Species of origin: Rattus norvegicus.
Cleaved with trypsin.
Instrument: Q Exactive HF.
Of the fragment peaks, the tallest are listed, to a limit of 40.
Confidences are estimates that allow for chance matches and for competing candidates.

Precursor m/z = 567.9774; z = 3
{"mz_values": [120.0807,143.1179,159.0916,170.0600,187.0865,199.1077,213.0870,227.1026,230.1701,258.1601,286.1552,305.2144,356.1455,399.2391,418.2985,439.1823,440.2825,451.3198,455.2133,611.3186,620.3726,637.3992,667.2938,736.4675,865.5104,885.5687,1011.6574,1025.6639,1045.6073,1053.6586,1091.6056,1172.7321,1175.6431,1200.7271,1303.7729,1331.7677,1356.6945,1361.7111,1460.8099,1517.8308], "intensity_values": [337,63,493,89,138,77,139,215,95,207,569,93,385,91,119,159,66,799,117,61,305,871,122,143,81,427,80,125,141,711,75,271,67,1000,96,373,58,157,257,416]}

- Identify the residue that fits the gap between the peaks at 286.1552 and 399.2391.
  Taking the difference yields 113.0839, in agreement with leucine or isoleucine (L/I), residue mass 113.0841.

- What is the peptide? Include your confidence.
    VWIPDPEEVWK[TMTpro] (confidence 98%)

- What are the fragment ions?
  y1 = 451.32, y2 = 637.40, y3 = 736.47, y4 = 865.51, y6 = 1091.61, b2 = 286.16, b3 = 399.24, b5 = 611.32, y2-NH3 = 620.37, a2 = 258.16, int. PEE = 356.15, int. PDPE = 439.18, int. PEEV = 455.21, int. PDPEEV = 667.29, immonium W = 159.09, tag ion = 305.21

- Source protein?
  Unconventional myosin-Va (Myo5a, Q9QYF3), residues 13 to 23; the same sequence is also encoded elsewhere (other genes: 2).

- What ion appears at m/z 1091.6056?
  That's y6 at m/z 1091.6056, in other words the last 6 residues (PEEVWK), charge 1+.